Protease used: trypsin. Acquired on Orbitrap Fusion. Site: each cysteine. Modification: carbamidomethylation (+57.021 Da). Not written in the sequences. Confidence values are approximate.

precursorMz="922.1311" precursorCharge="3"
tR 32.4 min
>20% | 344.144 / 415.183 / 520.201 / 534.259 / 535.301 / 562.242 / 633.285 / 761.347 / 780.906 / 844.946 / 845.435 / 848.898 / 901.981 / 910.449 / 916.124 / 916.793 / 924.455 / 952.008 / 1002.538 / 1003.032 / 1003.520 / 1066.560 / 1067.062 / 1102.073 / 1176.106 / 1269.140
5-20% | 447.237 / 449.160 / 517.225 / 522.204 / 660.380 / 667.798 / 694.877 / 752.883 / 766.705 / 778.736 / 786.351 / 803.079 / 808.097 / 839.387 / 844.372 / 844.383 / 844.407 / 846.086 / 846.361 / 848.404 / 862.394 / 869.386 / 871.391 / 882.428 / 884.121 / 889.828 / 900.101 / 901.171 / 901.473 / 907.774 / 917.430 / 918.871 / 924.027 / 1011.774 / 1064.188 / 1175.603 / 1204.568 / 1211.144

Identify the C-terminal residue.
Lysine [K].

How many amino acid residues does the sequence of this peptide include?
The peptide is 25 residues long.

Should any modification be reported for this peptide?
No, nothing to report.

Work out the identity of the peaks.
660.380  y6
535.301  y10++
694.877  y12++
780.906  y14++
844.946  y15++
901.473  y16++
952.008  y17++
1002.538  y18++
1066.560  y19++
1102.073  y20++
1175.603  y21++
1211.144  y22++
344.144  b3
415.183  b4
562.242  b5
633.285  b6
761.347  b7
862.394  b8
1204.568  b11
848.404  b15++
844.383  b8-H2O
839.387  b15-H2O++
534.259  a5
916.124  parent-H2O+++
901.981  y16++ iso1
1003.032  y18++ iso1
1067.062  y19++ iso1
1176.106  y21++ iso1

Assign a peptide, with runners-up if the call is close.
IDDAFAQTTIQGDRYPAQIQQTVGK
Match confidence: 0.99

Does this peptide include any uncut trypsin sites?
1, namely after R14.

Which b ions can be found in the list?
b3, b4, b5, b6, b7, b8, b11 and b15.

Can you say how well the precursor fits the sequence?
Calculation gives m/z 922.1349, hence an error of -4.1 ppm.